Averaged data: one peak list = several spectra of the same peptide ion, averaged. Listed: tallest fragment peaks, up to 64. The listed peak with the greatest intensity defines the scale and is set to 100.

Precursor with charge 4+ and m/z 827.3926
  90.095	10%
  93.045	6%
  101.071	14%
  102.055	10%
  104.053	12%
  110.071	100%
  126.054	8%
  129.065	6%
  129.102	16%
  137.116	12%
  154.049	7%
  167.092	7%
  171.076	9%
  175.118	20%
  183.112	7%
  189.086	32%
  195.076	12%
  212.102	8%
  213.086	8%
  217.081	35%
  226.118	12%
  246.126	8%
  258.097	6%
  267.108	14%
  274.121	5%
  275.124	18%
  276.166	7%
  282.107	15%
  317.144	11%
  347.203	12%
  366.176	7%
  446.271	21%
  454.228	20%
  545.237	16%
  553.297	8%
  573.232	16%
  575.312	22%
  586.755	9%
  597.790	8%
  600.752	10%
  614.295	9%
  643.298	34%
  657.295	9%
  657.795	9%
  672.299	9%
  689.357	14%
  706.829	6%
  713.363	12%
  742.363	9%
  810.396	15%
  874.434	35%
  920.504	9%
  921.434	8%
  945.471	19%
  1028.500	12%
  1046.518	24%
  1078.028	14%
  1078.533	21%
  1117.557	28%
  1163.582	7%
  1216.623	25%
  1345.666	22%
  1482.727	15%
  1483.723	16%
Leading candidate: M[Oxidation]CLVMEQMGLVVEAHHHEVATAGQNEVATR
ID confidence: about even
Also possible: MCLVMEQM[Oxidation]GLVVEAHHHEVATAGQNEVATR [less likely]; MCLVM[Oxidation]EQMGLVVEAHHHEVATAGQNEVATR [less likely]
These differ only in where the modification sits.
Protein match: Glutamine synthetase (glnA, P0A9C5)
Location: 196-225
Ions assigned for the first candidate: 101.071: Q immonium, 102.055: E immonium, 104.053: M immonium, 110.071: H immonium, 129.065: internal AG, 175.118: y1, 267.108: internal HE, 275.124: internal HH, 276.166: y2, 347.203: y3, 366.176: internal HEV, 446.271: y4, 575.312: y5, 689.357: y6, 810.396: y15^2, 874.434: y8, 945.471: y9, 1028.500: y19^2, 1046.518: y10, 1078.028: y20^2, 1078.533: y20^2+i, 1117.557: y11, 1216.623: y12, 1345.666: y13, 1482.727: y14, 1483.723: y14+i

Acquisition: Organism: Escherichia coli. Fragmentation mode: HCD.